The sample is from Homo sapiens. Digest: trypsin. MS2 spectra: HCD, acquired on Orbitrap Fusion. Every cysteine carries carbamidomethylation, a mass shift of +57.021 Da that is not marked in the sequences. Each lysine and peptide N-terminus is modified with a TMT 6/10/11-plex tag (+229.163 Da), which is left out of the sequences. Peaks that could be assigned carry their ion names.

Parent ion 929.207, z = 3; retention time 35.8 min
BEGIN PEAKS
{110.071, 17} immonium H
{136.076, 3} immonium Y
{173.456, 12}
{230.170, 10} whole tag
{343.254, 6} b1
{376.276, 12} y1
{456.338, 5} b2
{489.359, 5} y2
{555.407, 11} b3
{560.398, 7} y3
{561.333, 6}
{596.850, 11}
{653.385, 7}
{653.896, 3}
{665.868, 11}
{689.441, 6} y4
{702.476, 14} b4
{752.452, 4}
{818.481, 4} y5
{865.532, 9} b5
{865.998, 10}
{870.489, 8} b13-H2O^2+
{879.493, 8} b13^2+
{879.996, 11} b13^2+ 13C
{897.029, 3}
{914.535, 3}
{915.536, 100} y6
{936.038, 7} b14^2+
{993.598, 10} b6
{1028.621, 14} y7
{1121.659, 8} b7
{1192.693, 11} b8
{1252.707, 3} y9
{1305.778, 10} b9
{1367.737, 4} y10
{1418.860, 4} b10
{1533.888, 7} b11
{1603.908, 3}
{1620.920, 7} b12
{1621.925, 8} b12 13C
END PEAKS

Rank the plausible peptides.
LLVFYQQALLDSHLPEEALK (prob. 90%)

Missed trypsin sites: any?
None.

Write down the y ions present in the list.
y1, y2, y3, y4, y5, y6, y7, y9 and y10.